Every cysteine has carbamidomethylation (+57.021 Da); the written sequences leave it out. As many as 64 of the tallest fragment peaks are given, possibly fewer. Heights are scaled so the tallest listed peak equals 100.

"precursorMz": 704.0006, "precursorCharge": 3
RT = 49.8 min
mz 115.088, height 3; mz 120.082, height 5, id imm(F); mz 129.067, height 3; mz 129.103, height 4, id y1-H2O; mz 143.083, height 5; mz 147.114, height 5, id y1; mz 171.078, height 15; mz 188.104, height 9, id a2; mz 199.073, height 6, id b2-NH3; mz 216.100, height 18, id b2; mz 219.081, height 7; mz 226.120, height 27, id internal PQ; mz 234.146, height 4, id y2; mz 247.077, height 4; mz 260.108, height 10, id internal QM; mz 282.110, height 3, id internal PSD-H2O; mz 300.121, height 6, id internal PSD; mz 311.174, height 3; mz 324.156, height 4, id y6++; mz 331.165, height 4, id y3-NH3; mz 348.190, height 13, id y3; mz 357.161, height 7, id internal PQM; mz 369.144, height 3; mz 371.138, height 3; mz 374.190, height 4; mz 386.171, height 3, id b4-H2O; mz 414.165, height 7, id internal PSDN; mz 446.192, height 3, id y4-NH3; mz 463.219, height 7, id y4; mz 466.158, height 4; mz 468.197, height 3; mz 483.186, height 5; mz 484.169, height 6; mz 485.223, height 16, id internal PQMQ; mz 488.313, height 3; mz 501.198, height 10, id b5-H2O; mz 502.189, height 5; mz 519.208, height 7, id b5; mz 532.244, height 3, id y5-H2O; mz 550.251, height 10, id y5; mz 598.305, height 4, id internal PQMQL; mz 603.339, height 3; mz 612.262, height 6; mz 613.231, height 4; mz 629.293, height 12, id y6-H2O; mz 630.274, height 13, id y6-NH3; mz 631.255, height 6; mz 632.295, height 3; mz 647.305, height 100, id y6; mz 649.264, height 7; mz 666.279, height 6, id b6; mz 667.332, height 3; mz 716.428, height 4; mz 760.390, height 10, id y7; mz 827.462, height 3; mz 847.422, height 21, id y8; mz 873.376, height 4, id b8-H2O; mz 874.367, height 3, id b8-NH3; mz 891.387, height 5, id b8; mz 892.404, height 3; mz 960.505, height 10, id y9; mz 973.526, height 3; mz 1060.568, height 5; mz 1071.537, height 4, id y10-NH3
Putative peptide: NTSTDFPQMQLSLPSDNSK (prob. 99%)
Calculated monoisotopic mass: 2108.9684 Da | Precursor error: +5.5 ppm | Bonds covered: 13 of 18 | Residues the ladder does not order: N1-T2, S3-D5, P7-Q8, M9-Q10

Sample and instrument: This one is from Homo sapiens. The proteins underwent trypsin digestion. The fragmentation method was HCD.